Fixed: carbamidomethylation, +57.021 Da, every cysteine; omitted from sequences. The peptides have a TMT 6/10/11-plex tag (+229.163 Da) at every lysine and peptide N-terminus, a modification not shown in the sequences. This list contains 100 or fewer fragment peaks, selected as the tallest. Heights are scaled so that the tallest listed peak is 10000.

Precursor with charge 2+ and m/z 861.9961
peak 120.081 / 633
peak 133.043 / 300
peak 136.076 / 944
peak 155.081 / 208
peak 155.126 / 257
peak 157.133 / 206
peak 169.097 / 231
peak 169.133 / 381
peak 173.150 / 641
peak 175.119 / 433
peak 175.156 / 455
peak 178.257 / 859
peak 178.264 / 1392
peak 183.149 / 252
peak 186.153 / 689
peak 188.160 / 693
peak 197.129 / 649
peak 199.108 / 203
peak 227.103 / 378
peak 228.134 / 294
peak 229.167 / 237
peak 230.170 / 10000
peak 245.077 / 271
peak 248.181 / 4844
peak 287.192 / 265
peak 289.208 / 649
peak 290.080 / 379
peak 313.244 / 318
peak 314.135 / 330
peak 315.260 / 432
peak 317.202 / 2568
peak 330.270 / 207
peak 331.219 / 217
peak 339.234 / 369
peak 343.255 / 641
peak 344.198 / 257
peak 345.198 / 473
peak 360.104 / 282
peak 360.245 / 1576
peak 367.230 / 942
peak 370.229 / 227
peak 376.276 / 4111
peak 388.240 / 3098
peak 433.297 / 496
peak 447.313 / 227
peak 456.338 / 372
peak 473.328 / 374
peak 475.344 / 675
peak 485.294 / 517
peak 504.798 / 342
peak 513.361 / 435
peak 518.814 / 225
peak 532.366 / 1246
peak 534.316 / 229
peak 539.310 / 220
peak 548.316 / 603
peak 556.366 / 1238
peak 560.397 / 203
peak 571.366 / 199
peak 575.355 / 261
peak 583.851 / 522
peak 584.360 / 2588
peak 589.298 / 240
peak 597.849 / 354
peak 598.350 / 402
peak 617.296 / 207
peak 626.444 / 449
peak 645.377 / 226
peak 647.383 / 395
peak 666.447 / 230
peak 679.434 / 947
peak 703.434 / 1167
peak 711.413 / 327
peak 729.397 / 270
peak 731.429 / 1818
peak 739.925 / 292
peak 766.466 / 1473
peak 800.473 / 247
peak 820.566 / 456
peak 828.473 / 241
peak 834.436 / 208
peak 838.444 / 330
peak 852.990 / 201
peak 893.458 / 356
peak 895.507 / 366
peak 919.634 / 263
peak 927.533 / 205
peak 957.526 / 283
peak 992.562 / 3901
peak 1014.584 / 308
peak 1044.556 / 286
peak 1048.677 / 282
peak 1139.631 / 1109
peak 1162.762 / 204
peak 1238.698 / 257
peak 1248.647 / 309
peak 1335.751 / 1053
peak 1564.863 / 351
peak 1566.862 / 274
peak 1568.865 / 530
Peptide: SAPVFPESFGVK (99%)
Molecular formula: C76[13C]8H129N15[15N]2O21; Theoretical neutral mass: 1721.9758 Da; Intensity explained: 60%; Cleavages seen: 11 of 11; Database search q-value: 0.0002; Measured neutral mass: 1721.978 Da
Peak labels: cleaved tag 230.170, y1 376.276, y7 992.562, b2 388.240, b4 584.360, b1 317.202, b5 731.429, a2 360.245, y5 766.466, y3 532.366, a4 556.366, a5 703.434, y8 1139.631, y10 1335.751, y4 679.434, y2 475.344, internal PV 197.129, a1 289.208, Imm-F 120.081, b3 485.294, internal PV-CO 169.133, internal PE 227.103, y6 895.507, internal PES 314.135, b10 1248.647, b8 1044.556, b7 957.526, y9 1238.698, internal PVF 344.198, internal AP 169.097, b2-H2O 370.229, internal PESFGV 617.296, internal PE-CO 199.108, precursor-H2O^2 852.990

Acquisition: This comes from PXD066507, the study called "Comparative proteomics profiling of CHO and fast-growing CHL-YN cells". Origin (species): Cricetulus griseus. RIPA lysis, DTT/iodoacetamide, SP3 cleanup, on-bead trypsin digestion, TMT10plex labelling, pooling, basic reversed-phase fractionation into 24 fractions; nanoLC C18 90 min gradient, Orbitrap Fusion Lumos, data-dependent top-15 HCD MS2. Sample details: tmt channels: CHO-K1-IgG cells, CHL-YN-IgG cells, lung tissue (triplicates); fraction: 12. The sample was digested using trypsin. Fragment spectra were generated by HCD and measured on Orbitrap Fusion Lumos.